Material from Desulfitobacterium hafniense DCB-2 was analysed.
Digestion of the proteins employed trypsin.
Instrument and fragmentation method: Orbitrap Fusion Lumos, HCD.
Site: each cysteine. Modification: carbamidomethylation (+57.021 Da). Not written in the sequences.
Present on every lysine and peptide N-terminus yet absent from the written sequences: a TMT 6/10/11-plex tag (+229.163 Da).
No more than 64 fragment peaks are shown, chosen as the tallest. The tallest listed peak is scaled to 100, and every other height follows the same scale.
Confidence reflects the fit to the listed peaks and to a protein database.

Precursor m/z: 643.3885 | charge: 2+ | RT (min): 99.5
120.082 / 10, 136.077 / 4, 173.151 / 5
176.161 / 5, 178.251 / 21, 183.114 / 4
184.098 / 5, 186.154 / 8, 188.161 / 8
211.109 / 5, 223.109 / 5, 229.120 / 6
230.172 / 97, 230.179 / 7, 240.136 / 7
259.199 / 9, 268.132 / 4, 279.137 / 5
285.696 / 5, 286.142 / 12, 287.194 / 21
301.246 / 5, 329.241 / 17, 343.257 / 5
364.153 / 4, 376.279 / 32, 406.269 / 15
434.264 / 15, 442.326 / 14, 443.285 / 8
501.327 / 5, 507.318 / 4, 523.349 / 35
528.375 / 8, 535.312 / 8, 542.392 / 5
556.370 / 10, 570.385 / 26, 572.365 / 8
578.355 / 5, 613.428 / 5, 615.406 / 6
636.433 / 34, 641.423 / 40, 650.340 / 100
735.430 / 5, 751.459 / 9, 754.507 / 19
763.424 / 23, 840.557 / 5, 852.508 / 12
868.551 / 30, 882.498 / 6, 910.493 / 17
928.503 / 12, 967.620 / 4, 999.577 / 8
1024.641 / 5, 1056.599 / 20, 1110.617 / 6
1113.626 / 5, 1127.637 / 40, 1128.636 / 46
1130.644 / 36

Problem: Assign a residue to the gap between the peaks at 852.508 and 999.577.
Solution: Difference 147.069, in line with phenylalanine (F) (residue mass 147.068).

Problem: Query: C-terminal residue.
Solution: That is lysine (K).

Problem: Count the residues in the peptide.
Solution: 7 residues long.

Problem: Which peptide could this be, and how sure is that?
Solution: GFTN(+0.98)IFK
Certainty: very strong

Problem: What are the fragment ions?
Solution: 120.082: immonium F, 230.172: cleaved tag, 259.199: a1, 287.194: b1, 364.153: int(FTN(+0.98)), 376.279: y1, 406.269: a2, 434.264: b2, 507.318: a3, 523.349: y2, 535.312: b3, 636.433: y3, 650.340: b4, 735.430: a5, 751.459: y4, 763.424: b5, 852.508: y5, 882.498: a6, 910.493: b6, 999.577: y6

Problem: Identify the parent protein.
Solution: Large ribosomal subunit protein uL15 (rplO, B8G1Y5), residues 65 to 71.

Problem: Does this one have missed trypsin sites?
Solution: Missed cleavages: none.

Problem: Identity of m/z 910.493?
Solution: m/z 910.493 represents b6, namely the first 6 residues (GFTNIF), charge 1+.